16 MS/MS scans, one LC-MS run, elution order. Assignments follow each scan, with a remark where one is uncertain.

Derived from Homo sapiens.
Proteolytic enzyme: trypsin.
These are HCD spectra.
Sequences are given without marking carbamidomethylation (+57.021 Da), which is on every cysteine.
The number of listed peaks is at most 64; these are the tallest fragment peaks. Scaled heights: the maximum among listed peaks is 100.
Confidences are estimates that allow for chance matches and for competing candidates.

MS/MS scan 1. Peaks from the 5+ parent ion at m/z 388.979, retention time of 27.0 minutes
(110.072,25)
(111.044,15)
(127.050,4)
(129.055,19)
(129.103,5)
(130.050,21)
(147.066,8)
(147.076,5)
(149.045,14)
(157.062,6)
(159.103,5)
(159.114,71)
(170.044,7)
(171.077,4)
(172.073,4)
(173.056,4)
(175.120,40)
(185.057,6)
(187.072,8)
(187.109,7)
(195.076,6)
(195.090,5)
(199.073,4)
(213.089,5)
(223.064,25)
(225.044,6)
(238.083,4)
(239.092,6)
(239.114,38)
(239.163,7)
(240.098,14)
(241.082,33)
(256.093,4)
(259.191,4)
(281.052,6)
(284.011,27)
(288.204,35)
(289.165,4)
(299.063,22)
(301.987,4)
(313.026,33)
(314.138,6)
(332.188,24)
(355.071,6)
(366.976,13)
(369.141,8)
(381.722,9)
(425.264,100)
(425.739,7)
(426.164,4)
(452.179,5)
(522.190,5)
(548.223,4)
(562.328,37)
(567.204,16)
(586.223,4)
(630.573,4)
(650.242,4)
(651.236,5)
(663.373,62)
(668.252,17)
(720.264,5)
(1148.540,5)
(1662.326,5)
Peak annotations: 175.120: y_1, 288.204: y_2, 425.264: y_3, 562.328: y_4, 663.373: y_5, 332.188: y_5++, 381.722: y_6++, 241.082: b_2-H2O, 369.141: b_3-H2O, 159.114: internal SV-CO, 173.056: internal DG, 187.072: internal GE, 187.109: internal SV, 239.114: internal TH, 110.072: H immonium
Assignment: EEQTDTSDGESVTHHIR, probability 90%
Neutral mass: 1939.859 Da

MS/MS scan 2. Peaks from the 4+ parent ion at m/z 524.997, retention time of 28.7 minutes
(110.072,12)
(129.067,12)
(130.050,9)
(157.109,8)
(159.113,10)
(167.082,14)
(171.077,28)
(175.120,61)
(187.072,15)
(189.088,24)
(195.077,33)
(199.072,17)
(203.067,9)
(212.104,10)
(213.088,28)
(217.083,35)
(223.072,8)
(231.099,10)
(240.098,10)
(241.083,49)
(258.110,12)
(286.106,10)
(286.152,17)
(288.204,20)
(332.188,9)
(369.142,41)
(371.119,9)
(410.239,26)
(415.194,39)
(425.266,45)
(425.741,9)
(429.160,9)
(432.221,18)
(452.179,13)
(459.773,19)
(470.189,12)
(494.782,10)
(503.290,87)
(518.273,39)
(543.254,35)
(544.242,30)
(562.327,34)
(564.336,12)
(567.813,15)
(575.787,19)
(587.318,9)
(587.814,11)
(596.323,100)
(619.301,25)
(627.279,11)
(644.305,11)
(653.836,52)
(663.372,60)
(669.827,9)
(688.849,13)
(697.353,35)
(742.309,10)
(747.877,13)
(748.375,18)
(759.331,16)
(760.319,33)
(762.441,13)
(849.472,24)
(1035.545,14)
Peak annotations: 175.120: y_1, 288.204: y_2, 425.266: y_3, 562.327: y_4, 663.372: y_5, 332.188: y_5++, 762.441: y_6, 849.472: y_7, 1035.545: y_9, 518.273: y_9++, 575.787: y_10++, 619.301: y_11++, 669.827: y_12++, 286.152: b_2, 415.194: b_3, 543.254: b_4, 644.305: b_5, 759.331: b_6, 157.109: y_1-H2O, 627.279: b_5-NH3, 742.309: b_6-NH3, 110.072: H immonium
Assignment: REEQTDTSDGESVTHHIR, probability 90%
Neutral mass: 2095.959 Da

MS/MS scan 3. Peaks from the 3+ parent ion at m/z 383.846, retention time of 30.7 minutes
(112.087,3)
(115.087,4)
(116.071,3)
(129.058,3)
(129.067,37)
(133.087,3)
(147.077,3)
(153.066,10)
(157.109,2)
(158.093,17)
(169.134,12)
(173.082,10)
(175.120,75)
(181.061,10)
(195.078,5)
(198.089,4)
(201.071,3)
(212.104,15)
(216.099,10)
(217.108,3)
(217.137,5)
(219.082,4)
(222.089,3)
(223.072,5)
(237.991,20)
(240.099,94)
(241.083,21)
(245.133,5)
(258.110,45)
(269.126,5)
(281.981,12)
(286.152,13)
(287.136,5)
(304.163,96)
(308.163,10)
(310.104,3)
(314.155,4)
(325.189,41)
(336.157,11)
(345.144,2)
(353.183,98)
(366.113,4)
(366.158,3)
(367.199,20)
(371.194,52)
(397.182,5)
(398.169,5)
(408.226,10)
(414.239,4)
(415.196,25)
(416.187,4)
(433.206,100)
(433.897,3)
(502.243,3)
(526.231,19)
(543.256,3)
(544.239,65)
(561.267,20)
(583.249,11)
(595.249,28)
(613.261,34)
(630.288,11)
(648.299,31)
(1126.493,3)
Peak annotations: 175.120: y_1, 304.163: y_2, 433.206: y_3, 217.108: y_3++, 561.267: y_4, 648.299: y_5, 258.110: b_2, 371.194: b_3, 157.109: y_1-H2O, 158.093: y_1-NH3, 286.152: y_2-H2O, 287.136: y_2-NH3, 415.196: y_3-H2O, 543.256: y_4-H2O, 544.239: y_4-NH3, 630.288: y_5-H2O, 240.099: b_2-H2O, 241.083: b_2-NH3, 353.183: b_3-H2O, 198.089: internal SQ-H2O, 201.071: internal MS-H2O, 216.099: internal SQ, 217.137: internal LM-CO, 219.082: internal MS, 245.133: internal LM, 345.144: internal SQE, 112.087: R-NH3 immonium
Assignment: EQLMSQEER, probability 99%
Neutral mass: 1148.516 Da

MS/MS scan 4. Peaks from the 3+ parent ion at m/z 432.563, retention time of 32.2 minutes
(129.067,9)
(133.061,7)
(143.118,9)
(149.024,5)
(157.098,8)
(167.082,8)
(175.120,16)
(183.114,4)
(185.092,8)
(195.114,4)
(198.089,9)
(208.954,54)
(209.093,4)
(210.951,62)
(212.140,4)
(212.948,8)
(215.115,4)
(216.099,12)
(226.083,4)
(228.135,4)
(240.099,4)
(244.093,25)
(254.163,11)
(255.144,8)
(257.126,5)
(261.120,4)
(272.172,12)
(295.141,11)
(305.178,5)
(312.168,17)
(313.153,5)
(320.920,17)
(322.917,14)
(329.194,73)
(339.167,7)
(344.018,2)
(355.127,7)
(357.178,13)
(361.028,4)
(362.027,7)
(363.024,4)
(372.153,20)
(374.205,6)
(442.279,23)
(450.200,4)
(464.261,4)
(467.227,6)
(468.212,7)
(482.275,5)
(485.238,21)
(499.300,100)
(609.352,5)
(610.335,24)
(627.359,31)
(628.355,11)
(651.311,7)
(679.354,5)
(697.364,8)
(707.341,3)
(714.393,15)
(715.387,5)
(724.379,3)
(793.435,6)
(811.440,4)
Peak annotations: 175.120: y_1, 272.172: y_2, 329.194: y_3, 442.279: y_4, 499.300: y_5, 627.359: y_6, 714.393: y_7, 811.440: y_8, 357.178: b_3, 485.238: b_4, 254.163: y_2-H2O, 255.144: y_2-NH3, 312.168: y_3-NH3, 482.275: y_5-NH3, 610.335: y_6-NH3, 697.364: y_7-NH3, 793.435: y_8-H2O, 339.167: b_3-H2O, 467.227: b_4-H2O, 468.212: b_4-NH3, 651.311: b_6-H2O, 157.098: internal PS-CO, 167.082: internal PS-H2O, 185.092: internal PS, 198.089: internal SQ-H2O, 216.099: internal SQ, 228.135: internal GLG, 244.093: internal N[+0.9840]Q, 257.126: internal QQ, 295.141: internal QPS-H2O, 313.153: internal QPS, 372.153: internal N[+0.9840]QQ
Assignment: LN[+0.9840]QQPSQGLGPR, probability 60%; LNQ[+0.9840]QPSQGLGPR, probability 40%
Neutral mass: 1294.667 Da

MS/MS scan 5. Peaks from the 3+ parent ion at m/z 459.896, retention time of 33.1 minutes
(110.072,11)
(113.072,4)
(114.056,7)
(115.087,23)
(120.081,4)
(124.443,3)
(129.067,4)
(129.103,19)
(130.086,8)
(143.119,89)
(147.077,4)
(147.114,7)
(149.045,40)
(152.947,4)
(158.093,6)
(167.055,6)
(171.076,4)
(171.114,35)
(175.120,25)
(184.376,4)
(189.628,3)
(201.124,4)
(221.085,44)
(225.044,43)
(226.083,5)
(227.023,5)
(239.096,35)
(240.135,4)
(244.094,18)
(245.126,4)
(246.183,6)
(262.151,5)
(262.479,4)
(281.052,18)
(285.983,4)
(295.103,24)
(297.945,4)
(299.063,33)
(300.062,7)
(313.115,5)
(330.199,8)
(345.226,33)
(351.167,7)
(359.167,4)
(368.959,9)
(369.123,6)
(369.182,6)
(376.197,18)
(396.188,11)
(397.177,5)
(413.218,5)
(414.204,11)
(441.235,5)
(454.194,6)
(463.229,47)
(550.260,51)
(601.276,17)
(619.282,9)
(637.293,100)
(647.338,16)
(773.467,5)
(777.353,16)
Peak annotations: 175.120: y_1, 262.151: y_2, 376.197: y_3, 463.229: y_4, 550.260: y_5, 637.293: y_6, 171.114: b_2, 414.204: b_4, 158.093: y_1-NH3, 245.126: y_2-NH3, 359.167: y_3-NH3, 619.282: y_6-H2O, 777.353: y_7-NH3, 396.188: b_4-H2O, 397.177: b_4-NH3, 454.194: b_5-NH3, 143.119: a_2, 244.094: internal QD
Assignment: GLQDGLR[+0.9840]SSSNSR, probability 98%
Neutral mass: 1376.666 Da

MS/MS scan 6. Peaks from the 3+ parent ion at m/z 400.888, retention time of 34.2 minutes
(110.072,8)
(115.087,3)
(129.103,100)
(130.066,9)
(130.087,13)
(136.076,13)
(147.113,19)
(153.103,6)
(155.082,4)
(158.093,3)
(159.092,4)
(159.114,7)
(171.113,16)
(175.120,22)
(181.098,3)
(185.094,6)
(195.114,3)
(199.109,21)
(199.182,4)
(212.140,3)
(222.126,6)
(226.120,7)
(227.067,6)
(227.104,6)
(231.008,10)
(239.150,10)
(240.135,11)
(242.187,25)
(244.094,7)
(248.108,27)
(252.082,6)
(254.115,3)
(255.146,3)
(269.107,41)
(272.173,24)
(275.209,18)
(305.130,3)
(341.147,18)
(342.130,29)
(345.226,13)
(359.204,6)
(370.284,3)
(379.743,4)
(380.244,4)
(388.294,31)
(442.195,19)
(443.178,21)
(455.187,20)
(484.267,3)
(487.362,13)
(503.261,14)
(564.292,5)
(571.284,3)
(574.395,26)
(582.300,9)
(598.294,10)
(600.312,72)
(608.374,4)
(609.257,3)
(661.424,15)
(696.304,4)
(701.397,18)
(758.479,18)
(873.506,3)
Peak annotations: 147.113: y_1, 275.209: y_2, 388.294: y_3, 487.362: y_4, 574.395: y_5, 661.424: y_6, 758.479: y_7, 379.743: y_7++, 873.506: y_8, 199.109: b_2, 443.178: b_4, 129.103: y_1-H2O, 130.087: y_1-NH3, 370.284: y_3-H2O, 181.098: b_2-H2O, 609.257: b_6-H2O, 171.113: a_2, 342.130: internal PQ[+0.9840]D
Assignment: TPQ[+0.9840]DPSSVLKK, probability 98%
Neutral mass: 1199.642 Da

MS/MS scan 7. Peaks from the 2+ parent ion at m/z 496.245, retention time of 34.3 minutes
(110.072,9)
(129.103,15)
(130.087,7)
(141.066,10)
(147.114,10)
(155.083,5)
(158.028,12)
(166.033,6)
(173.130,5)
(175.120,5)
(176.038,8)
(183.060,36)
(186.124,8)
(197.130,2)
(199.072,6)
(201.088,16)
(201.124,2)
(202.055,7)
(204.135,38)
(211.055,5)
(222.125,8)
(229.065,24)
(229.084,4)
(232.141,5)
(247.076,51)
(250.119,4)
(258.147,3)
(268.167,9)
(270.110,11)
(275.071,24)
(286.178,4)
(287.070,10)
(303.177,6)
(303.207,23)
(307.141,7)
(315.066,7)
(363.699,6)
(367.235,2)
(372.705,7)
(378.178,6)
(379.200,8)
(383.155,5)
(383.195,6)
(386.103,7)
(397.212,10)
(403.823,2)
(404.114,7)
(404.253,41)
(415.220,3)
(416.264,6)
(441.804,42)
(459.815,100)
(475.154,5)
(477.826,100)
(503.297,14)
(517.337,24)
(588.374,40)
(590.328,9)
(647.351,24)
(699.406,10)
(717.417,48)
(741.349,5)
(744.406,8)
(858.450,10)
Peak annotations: 147.114: y_1, 204.135: y_2, 303.207: y_3, 404.253: y_4, 517.337: y_5, 588.374: y_6, 717.417: y_7, 129.103: y_1-H2O, 130.087: y_1-NH3, 186.124: y_2-H2O, 286.178: y_3-NH3, 699.406: y_7-H2O, 258.147: internal TVG, 415.220: internal EAIT
Assignment: [+43.0058]-ACEAITVGK, probability 90%
Neutral mass: 990.475 Da

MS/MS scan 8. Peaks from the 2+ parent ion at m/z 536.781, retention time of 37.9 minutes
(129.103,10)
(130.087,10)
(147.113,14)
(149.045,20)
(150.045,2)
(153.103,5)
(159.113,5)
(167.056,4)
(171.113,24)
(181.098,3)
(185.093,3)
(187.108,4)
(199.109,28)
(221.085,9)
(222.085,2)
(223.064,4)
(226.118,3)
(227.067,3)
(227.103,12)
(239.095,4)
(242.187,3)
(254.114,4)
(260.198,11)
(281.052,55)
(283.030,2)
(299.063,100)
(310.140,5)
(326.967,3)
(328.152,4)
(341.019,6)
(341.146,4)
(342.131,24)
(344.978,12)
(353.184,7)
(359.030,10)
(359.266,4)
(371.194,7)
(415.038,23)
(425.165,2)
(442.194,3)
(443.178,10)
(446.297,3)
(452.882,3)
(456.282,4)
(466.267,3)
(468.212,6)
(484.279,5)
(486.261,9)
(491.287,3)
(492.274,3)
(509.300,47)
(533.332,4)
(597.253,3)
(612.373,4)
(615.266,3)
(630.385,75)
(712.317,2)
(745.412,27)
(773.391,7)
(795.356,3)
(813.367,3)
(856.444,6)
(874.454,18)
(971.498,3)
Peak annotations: 147.113: y_1, 260.198: y_2, 359.266: y_3, 446.297: y_4, 533.332: y_5, 630.385: y_6, 745.412: y_7, 874.454: y_8, 486.261: y_9++, 199.109: b_2, 328.152: b_3, 443.178: b_4, 813.367: b_8, 129.103: y_1-H2O, 130.087: y_1-NH3, 242.187: y_2-H2O, 612.373: y_6-H2O, 856.444: y_8-H2O, 181.098: b_2-H2O, 310.140: b_3-H2O, 425.165: b_4-H2O, 795.356: b_8-H2O, 171.113: a_2, 342.131: internal PQ[+0.9840]D, 371.194: internal PSSV, 484.279: internal PSSVL
Assignment: TPQ[+0.9840]DPSSVLK, probability 99%
Neutral mass: 1071.547 Da

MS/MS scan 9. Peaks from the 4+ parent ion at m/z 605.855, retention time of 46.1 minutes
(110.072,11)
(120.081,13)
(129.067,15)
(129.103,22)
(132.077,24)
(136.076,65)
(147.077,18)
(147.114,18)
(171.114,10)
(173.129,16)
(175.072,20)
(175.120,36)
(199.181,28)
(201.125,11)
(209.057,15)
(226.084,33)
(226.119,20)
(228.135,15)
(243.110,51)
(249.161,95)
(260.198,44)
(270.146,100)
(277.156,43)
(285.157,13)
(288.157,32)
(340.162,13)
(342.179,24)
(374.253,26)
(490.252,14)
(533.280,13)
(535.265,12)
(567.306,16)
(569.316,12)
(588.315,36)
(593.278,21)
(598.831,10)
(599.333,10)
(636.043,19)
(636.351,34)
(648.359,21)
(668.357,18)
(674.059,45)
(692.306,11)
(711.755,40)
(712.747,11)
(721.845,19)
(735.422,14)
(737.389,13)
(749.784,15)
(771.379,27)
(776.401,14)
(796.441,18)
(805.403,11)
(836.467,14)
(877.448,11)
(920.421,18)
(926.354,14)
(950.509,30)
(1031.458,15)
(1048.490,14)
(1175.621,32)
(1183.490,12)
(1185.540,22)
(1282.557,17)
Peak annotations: 175.120: y_1, 567.306: y_5, 668.357: y_6, 598.831: y_11++, 648.359: y_12++, 636.043: y_18+++, 674.059: y_19+++, 711.755: y_20+++, 175.072: b_2, 288.157: b_3, 270.146: b_3-H2O, 147.077: a_2, 285.157: internal ING, 110.072: H immonium, 599.333: y_11++ isotope
Assignment: SSLINGLVGRKVVSVSRTPGHTR, probability 90%
Neutral mass: 2419.391 Da

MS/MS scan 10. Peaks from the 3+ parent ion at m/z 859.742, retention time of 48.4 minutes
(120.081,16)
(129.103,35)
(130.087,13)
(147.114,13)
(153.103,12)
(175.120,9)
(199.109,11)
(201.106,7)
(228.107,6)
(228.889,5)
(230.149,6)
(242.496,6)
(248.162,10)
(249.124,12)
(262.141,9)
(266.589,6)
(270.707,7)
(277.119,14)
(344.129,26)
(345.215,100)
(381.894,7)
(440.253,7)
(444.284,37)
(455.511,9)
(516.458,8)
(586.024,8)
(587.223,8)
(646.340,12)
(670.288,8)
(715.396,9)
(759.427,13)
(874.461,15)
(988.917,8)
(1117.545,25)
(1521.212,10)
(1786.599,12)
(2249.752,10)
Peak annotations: 147.114: y_1, 248.162: y_2, 345.215: y_3, 444.284: y_4, 646.340: y_6, 759.427: y_7, 874.461: y_8, 1117.545: y_10, 715.396: b_7, 129.103: y_1-H2O, 130.087: y_1-NH3, 230.149: y_2-H2O, 199.109: b_2-NH3, 440.253: b_4-H2O, 344.129: internal PMD
Assignment: SKLESGLTNGDEPMDQDLSDVPTK via the M+1 peak, probability 85%
Neutral mass: 2576.204 Da (M+1 peak)

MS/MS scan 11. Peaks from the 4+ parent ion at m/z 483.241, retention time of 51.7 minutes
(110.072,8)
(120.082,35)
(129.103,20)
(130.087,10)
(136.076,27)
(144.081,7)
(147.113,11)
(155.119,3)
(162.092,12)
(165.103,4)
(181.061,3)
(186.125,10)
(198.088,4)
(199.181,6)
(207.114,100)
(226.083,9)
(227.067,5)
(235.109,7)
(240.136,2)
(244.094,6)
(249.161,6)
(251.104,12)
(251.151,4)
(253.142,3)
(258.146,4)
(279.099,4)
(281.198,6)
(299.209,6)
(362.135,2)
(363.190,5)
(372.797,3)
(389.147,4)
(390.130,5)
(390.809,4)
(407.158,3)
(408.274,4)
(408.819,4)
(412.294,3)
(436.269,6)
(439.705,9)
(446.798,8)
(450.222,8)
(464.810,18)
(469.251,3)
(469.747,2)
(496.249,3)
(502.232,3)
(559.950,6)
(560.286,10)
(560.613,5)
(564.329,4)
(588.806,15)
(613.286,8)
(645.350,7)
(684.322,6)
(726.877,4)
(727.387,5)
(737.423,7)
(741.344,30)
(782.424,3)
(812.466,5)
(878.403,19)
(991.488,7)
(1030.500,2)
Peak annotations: 147.113: y_1, 363.190: y_3, 450.222: y_4, 613.286: y_5, 684.322: y_6, 741.344: y_7, 878.403: y_8, 439.705: y_8++, 991.488: y_9, 496.249: y_9++, 588.806: y_11++, 645.350: y_12++, 726.877: y_13++, 235.109: b_2, 129.103: y_1-H2O, 130.087: y_1-NH3, 258.146: y_2-H2O, 207.114: a_2, 186.125: internal GK, 244.094: internal QD, 251.104: internal YS, 251.151: internal IH, 279.099: internal DY, 299.209: internal LGK, 407.158: internal QDY, 412.294: internal LGKI, 436.269: internal GKIH, 110.072: H immonium, 120.082: F immonium, 136.076: Y immonium
Assignment: SFQDYLGKIHGAYSSEK, probability 99%
Neutral mass: 1928.935 Da

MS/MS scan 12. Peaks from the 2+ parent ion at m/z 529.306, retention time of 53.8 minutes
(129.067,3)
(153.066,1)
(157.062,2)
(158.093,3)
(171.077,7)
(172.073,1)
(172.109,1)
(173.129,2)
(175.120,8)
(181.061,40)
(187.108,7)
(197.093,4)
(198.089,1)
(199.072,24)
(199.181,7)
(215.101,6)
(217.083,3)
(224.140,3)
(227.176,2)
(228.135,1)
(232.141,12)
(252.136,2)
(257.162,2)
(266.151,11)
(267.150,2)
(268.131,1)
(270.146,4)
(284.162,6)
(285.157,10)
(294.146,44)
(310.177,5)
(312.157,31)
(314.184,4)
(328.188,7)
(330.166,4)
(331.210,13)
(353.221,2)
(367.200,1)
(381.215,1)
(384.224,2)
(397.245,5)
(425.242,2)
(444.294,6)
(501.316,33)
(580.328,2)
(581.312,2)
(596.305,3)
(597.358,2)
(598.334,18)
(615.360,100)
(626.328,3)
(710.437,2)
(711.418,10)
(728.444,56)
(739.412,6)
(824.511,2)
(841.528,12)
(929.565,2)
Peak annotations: 175.120: y_1, 232.141: y_2, 331.210: y_3, 444.294: y_4, 501.316: y_5, 615.360: y_6, 728.444: y_7, 841.528: y_8, 217.083: b_2, 330.166: b_3, 158.093: y_1-NH3, 314.184: y_3-NH3, 598.334: y_6-NH3, 711.418: y_7-NH3, 199.072: b_2-H2O, 312.157: b_3-H2O, 425.242: b_4-H2O, 596.305: b_6-H2O, 172.073: internal NG, 199.181: internal LI-CO, 227.176: internal LI, 228.135: internal IN, 285.157: internal ING, 384.224: internal NGLV
Assignment: [+42.0106]-SSLINGLVGR, probability 99%
Neutral mass: 1056.597 Da

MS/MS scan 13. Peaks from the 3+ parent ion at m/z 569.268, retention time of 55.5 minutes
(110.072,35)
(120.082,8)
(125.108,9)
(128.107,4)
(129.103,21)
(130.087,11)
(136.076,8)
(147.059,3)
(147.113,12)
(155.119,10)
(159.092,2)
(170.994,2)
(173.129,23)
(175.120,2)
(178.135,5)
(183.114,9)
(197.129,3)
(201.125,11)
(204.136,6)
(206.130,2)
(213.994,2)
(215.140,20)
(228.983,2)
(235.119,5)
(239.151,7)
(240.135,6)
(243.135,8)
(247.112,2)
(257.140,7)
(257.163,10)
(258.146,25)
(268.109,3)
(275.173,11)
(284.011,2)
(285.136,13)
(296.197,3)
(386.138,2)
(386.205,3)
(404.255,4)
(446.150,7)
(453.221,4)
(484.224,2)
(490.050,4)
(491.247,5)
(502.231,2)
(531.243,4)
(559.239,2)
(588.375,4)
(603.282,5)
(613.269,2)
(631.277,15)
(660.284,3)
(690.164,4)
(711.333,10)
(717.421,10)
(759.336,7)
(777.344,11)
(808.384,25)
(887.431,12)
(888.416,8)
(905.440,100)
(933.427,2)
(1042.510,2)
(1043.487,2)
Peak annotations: 147.113: y_1, 275.173: y_2, 491.247: y_4, 711.333: y_6, 808.384: y_7, 905.440: y_8, 453.221: y_8++, 1042.510: y_9, 130.087: y_1-NH3, 257.163: y_2-H2O, 258.146: y_2-NH3, 386.205: y_3-H2O, 887.431: y_8-H2O, 888.416: y_8-NH3, 129.103: a_1, 173.129: internal SL-CO, 183.114: internal SL-H2O, 201.125: internal SL, 235.119: internal HP, 257.140: internal FH-CO, 285.136: internal FH, 502.231: internal PPGYS, 631.277: internal PPGYSE, 110.072: H immonium, 120.082: F immonium, 136.076: Y immonium
Assignment: [+43.0058]-LSLCFHPPGYSEQK, probability 90%
Neutral mass: 1704.782 Da

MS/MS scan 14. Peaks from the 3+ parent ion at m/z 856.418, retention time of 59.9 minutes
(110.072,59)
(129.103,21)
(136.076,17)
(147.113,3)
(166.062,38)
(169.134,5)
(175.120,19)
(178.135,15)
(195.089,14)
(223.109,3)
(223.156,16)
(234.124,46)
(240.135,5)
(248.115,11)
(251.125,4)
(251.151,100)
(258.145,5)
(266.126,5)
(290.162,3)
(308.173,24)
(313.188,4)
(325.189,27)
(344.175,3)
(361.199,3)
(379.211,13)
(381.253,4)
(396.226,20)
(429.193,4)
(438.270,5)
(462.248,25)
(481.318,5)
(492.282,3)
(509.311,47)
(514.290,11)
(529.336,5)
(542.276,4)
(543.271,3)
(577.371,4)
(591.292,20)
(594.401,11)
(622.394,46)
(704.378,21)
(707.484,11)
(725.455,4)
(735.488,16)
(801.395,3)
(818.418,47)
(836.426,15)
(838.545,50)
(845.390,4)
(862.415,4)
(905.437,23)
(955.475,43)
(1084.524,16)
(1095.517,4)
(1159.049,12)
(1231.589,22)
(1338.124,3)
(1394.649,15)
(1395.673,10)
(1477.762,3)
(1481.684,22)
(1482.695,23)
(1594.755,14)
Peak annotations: 175.120: y_1, 361.199: y_2, 462.248: y_3, 591.292: y_4, 704.378: y_5, 818.418: y_6, 955.475: y_7, 1084.524: y_8, 1231.589: y_9, 1394.649: y_10, 1481.684: y_11, 1594.755: y_12, 1159.049: y_19++, 251.151: b_2, 308.173: b_3, 379.211: b_4, 542.276: b_5, 845.390: b_8, 344.175: y_2-NH3, 801.395: y_6-NH3, 290.162: b_3-H2O, 1095.517: b_19-NH3++, 223.156: a_2, 195.089: internal HG, 240.135: internal EK-H2O, 258.145: internal EK, 266.126: internal HGA, 429.193: internal HGAY, 492.282: internal KLSY, 110.072: H immonium, 136.076: Y immonium, 1482.695: y_11 isotope
Assignment: IHGAYSSEKLSYFEHNLETWR, probability 99%
Neutral mass: 2566.232 Da

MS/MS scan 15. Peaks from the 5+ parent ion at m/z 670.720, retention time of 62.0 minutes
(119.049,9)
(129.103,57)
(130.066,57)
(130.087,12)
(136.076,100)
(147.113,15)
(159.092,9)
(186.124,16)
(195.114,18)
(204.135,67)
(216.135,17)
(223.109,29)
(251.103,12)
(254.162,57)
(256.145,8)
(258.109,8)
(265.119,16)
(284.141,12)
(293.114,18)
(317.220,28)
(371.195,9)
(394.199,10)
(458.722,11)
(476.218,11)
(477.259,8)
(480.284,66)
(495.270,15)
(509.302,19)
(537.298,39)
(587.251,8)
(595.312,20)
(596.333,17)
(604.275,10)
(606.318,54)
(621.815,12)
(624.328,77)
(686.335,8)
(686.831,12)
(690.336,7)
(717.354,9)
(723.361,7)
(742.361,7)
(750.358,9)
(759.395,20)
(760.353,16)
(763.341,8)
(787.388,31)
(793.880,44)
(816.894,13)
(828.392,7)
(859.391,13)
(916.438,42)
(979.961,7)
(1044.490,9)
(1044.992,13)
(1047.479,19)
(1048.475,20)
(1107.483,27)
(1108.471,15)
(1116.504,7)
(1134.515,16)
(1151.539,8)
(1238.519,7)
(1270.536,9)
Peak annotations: 147.113: y_1, 204.135: y_2, 317.220: y_3, 480.284: y_4, 595.312: y_5, 723.361: y_6, 621.815: y_10++, 686.335: y_11++, 750.358: y_12++, 793.880: y_13++, 859.391: y_14++, 979.961: y_16++, 1044.490: y_17++, 254.162: b_2, 537.298: b_4, 624.328: b_5, 787.388: b_6, 394.199: b_6++, 916.438: b_7, 458.722: b_7++, 1047.479: b_8, 1134.515: b_9, 760.353: b_12++, 816.894: b_13++, 129.103: y_1-H2O, 130.087: y_1-NH3, 186.124: y_2-H2O, 606.318: b_5-H2O, 1116.504: b_9-H2O, 509.302: a_4, 596.333: a_5, 759.395: a_6, 195.114: internal PP, 216.135: internal SK, 223.109: internal SY-CO, 251.103: internal SY, 256.145: internal PW-CO, 258.109: internal EQ, 265.119: internal YE-CO, 284.141: internal PW, 293.114: internal YE, 371.195: internal EQL, 476.218: internal EMSK, 136.076: Y immonium, 159.092: W immonium, 686.831: y_11++ isotope, 1044.992: y_17++ isotope, 1048.475: b_8 isotope
Assignment: RPPWSYEMSKEQLMSQEERSFQDYLGK, probability 99%
Neutral mass: 3348.564 Da

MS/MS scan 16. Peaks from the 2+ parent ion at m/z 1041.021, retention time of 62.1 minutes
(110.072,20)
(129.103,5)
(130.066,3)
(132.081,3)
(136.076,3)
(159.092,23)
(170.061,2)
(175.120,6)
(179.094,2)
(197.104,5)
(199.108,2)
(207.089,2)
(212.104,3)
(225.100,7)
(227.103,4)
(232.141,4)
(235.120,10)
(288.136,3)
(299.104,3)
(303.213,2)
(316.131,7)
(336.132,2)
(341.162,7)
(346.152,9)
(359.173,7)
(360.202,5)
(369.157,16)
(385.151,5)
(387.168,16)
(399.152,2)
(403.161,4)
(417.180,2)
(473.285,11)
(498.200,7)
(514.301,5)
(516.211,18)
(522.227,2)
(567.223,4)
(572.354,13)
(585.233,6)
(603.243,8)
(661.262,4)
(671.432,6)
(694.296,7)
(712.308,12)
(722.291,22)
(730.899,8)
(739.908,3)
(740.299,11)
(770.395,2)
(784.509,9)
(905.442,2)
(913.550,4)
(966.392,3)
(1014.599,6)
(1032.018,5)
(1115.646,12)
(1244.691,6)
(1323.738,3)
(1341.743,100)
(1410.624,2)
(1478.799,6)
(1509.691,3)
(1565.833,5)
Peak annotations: 175.120: y_1, 232.141: y_2, 360.202: y_3, 473.285: y_4, 572.354: y_5, 784.509: y_7, 913.550: y_8, 1014.599: y_9, 1115.646: y_10, 1244.691: y_11, 1341.743: y_12, 1478.799: y_13, 739.908: y_13++, 1565.833: y_14, 387.168: b_3, 516.211: b_4, 603.243: b_5, 740.299: b_6, 966.392: b_8, 1410.624: b_12, 1509.691: b_13, 1323.738: y_12-H2O, 730.899: y_13-H2O++, 369.157: b_3-H2O, 498.200: b_4-H2O, 585.233: b_5-H2O, 722.291: b_6-H2O, 359.173: a_3, 712.308: a_6, 1032.018: precursor-H2O++, 197.104: internal SH-CO, 199.108: internal PE-CO, 207.089: internal SH-H2O, 225.100: internal SH, 227.103: internal PE, 235.120: internal HP, 288.136: internal TW, 316.131: internal WE, 385.151: internal WES-H2O, 403.161: internal WES, 417.180: internal TWE, 110.072: H immonium, 159.092: W immonium
Assignment: [+42.0106]-GTWESHPETTELVVLQGR, probability 99%
Neutral mass: 2080.027 Da